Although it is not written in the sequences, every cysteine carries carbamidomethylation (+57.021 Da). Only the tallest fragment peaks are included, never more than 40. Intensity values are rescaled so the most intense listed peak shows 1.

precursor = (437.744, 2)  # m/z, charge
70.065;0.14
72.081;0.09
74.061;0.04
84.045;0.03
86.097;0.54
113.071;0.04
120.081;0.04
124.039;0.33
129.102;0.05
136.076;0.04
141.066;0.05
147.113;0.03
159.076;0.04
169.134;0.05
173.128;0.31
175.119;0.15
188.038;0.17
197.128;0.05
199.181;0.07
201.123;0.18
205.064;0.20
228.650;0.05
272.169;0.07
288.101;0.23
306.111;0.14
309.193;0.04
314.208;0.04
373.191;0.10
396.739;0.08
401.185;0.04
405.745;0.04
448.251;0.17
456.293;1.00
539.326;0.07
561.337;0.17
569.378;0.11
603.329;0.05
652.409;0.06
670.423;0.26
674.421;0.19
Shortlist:
#1 GM(ox)TIPALR | 99%
PTMs: oxidation on M2; Chemical formula: C37H67N11O11S; Theoretical neutral mass: 873.4742 Da; From protein: glutamate--tRNA ligase (SMACR_05130, A0A8S8ZMM9); Protein positions: 391-398
Peak annotations:
imm. P	70.065
imm. T	74.061
imm. L/I	86.097
b2-CH4SO	141.066
y1	175.119
b2	205.064
y4²⁺	228.650
b3-H2O	288.101
b3	306.111
b4-H2O	401.185
precursor-CH4SO²⁺	405.745
y4	456.293
y5	569.378
y6-H2O	652.409
y6	670.423

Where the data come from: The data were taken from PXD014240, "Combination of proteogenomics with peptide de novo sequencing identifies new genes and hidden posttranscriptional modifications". In terms of species, the sample is from Sordaria macrospora. Sample details: strain: R19027 (wild type); genotype: wild type; genome: PRJNA391581; material: mycelium; time: 7 days; medium: BMM liquid medium; method: trypsin digestion, pH 8. The digest was prepared with trypsin.